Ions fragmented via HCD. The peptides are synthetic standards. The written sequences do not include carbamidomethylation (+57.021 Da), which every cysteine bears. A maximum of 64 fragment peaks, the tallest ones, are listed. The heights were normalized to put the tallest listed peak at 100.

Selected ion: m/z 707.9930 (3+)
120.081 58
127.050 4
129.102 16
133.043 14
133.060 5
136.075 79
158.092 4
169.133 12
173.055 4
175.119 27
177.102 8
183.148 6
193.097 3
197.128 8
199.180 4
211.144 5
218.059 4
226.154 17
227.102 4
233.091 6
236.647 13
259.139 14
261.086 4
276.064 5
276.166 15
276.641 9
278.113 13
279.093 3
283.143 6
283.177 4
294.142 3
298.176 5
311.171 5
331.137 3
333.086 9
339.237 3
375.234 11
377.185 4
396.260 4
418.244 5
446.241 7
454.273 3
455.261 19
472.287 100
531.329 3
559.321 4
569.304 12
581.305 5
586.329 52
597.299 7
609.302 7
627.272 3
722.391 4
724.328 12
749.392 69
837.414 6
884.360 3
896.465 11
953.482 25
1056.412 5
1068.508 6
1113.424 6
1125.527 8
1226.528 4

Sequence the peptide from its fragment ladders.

Taking the precursor at m/z 707.9930 with its charge of 3+, we get a neutral mass of 2120.957 Da.

y-ion ladder, read starting at the C-terminus, from H2O plus a proton (19.018):
y1 175.119: +156.101 = R
y2 276.166: +101.047 = T
y3 375.234: +99.068 = V
y4 472.287: +97.053 = P
y5 586.329: +114.042 = N
y6 749.392: +163.063 = Y
y7 896.465: +147.073 = F
y8 953.482: +57.017 = G
y9 1068.508: +115.026 = D
y10 1125.527: +57.019 = G
From: last y ion; to: whole peptide (MH+); difference: 996.44 = residues not identified by this step

b series (read from the N-terminus; start 1.007, a proton):
b2 211.144: +210.137 = tentatively L/I + P, order unknown
b3 339.237: +128.093 = K
b4 396.260: +57.023 = G
b5 559.321: +163.061 = Y
b6 722.391: +163.070 = Y
b7 837.414: +115.023 = D

Across the two ladders, b 837.414 to the complement of y 1125.527: 160.03 = C(+57.02)

The steps fix {210.137}KGYYDCGDGFYNPVTR, where a mass stands for residues that they leave open.

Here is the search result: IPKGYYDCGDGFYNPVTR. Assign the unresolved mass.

Gap 210.137 -> IP (210.137)
Total: 2120.963 Da calculated, 2120.957 Da from the precursor.

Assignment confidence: 99%
Peak identities: 472.287 y4; 136.075 immonium Y; 749.392 y6; 120.081 immonium F; 586.329 y5; 175.119 y1; 953.482 y8; 455.261 y4-NH3; 226.154 internal PK; 276.166 y2; 133.043 immonium C(cam); 259.139 y2-NH3; 278.113 internal YN; 236.647 y4++; 169.133 internal PV-CO; 569.304 y5-NH3; 724.328 internal PKGYYD; 375.234 y3; 896.465 y7; 333.086 internal DCG; 1125.527 y10; 197.128 internal PV; 446.241 internal PKGY; 609.302 internal PKGYY; 1068.508 y9; 837.414 b7; 183.148 a2; 298.176 internal PVT; 276.064 internal DC; 311.171 internal NPV; 211.144 b2; 218.059 internal CG; 283.177 internal PKG; 158.092 y1-NH3; 173.055 internal GD; 722.391 b6; 396.260 b4; 559.321 b5; 339.237 b3; 531.329 a5; 454.273 y4-H2O